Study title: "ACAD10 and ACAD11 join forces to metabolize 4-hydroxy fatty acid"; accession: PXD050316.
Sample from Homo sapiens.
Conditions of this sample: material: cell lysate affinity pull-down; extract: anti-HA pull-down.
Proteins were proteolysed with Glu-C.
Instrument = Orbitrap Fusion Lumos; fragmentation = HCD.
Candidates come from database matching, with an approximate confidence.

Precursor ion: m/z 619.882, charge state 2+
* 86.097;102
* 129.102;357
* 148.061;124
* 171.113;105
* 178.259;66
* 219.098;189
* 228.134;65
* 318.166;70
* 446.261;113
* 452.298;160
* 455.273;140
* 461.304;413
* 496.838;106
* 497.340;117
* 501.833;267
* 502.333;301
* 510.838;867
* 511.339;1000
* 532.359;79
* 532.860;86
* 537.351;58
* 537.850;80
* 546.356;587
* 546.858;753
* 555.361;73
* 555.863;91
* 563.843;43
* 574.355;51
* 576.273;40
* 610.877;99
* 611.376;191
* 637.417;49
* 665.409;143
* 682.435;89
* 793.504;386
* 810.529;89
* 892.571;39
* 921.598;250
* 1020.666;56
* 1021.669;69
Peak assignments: 148.061 [y1], 219.098 [y2], 318.166 [y3], 446.261 [y4], 574.355 [y5], 228.134 [b2], 455.273 [b4], 665.409 [b6], 793.504 [b7], 921.598 [b8], 461.304 [b8^2], 1020.666 [b9], 510.838 [b9^2], 546.356 [b10^2], 452.298 [b8-18^2], 501.833 [b9-18^2], 537.351 [b10-18^2], 637.417 [a6], 610.877 [precursor-18^2], 611.376 [precursor-17^2], 171.113 [VA internal], 86.097 [imm(L/I)], 502.333 [b9-18^2+i], 511.339 [b9^2+i], 546.858 [b10^2+i], 1021.669 [b9+i]
Rank 1: INARPIKKVAE (0.99)
Elemental formula: C55H99N17O15 | Intensity explained: 83% | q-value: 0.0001 | Organism: Homo sapiens | Order taken from the database: I1-N2, A3-R4, P5-I6